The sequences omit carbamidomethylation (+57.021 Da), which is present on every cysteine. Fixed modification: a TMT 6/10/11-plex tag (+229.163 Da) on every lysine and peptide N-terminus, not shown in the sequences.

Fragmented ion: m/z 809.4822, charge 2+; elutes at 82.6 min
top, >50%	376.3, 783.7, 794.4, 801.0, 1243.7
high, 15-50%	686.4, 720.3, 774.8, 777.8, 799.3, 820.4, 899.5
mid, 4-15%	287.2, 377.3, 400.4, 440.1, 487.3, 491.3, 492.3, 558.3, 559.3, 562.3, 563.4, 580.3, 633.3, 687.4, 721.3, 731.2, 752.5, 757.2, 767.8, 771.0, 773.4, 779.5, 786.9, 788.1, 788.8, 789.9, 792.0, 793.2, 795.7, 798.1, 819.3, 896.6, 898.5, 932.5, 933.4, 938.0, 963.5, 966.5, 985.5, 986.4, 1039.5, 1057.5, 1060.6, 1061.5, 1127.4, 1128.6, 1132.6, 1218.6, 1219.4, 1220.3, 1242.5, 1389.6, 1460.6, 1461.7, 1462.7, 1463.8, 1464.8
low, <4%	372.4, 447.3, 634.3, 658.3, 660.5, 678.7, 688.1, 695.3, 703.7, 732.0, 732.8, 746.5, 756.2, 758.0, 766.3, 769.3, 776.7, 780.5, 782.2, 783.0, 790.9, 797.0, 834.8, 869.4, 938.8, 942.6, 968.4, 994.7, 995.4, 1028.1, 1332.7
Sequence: GISAQIVSAADK, probability 99%
Theoretical neutral mass: 1616.9503 Da; Precursor mass error: -0.3 ppm; Bond coverage: 11 of 11; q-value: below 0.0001; Taxon: Mus musculus
Annotated peaks: 376.3 = y1; 686.4 = b5; 720.3 = y5; 799.3 = b6; 377.3 = y1 iso1; 1242.5 = b11; 1039.5 = b9-NH3; 898.5 = b7; 721.3 = y5 iso1; 687.4 = b5 iso1; 819.3 = y6; 562.3 = y3; 633.3 = y4; 932.5 = y7; 558.3 = b4; 491.3 = y2; 1060.6 = y8; 1218.6 = y10; 1127.4 = b10; 487.3 = b3; 985.5 = b8; 287.2 = b1; 563.4 = y3 iso1; 658.3 = a5; 634.3 = y4 iso1; 968.4 = b8-NH3

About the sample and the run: The sample under study is from Mus musculus. The enzyme used for digestion was trypsin. The fragments were produced by CID. Fragment m/z values are accurate only to about 0.5.